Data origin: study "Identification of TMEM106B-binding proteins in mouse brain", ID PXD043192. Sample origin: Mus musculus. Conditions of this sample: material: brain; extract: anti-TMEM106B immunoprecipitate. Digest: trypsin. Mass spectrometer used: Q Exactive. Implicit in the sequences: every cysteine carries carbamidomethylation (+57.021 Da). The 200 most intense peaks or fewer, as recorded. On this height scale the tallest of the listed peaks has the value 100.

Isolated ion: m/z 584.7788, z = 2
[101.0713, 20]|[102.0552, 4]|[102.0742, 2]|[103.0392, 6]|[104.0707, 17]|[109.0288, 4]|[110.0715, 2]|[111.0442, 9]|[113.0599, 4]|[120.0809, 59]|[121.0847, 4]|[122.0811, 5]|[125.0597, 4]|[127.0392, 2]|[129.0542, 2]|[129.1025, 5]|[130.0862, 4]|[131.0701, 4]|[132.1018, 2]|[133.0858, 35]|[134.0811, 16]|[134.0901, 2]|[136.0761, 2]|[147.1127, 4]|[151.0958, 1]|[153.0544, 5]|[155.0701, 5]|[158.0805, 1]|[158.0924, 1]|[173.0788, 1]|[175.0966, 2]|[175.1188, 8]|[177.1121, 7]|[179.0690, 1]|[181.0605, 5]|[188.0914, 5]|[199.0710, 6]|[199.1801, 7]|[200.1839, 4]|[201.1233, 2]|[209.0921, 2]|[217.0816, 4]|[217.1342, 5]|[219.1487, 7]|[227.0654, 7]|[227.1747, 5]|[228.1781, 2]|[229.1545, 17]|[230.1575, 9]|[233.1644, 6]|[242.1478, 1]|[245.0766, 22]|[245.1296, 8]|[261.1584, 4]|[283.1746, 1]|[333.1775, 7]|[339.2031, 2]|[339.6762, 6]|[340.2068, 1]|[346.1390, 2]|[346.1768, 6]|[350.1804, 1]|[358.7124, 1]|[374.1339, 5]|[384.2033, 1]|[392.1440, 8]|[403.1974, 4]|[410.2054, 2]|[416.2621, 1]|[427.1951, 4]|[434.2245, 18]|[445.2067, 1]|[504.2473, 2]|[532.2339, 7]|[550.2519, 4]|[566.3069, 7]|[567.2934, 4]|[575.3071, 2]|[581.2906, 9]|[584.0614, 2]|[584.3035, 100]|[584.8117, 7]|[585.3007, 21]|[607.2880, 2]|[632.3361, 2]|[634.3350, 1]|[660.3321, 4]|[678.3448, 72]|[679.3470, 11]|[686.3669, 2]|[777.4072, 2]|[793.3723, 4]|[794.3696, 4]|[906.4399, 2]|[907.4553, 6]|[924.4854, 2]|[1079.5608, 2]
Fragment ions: 102.0552 = a1 | 120.0809 = F immonium | 121.0847 = F immonium isotope | 129.1025 = y1-H2O | 130.0862 = y1-NH3 | 147.1127 = y1 | 217.0816 = a2 | 217.1342 = internal PF-CO | 227.0654 = b2-H2O | 245.0766 = b2 | 245.1296 = internal PF | 333.1775 = y3 | 339.6762 = y6(2+) | 346.1768 = internal PFT | 374.1339 = b3-H2O | 392.1440 = b3 | 403.1974 = internal PFTG | 434.2245 = y4 | 581.2906 = y5 | 660.3321 = y6-H2O | 678.3448 = y6 | 679.3470 = y6 isotope | 777.4072 = y7 | 907.4553 = y8-NH3 | 924.4854 = y8
Putative peptide: EDFVPFTGEK
ID confidence: 0.99
Mods: none
Formula: C54H77N11O18
Error: -1.5 ppm
Backbone bonds with an ion: 7 of 9
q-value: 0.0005
Taxon: Mus musculus
Observed mass: 1167.543 Da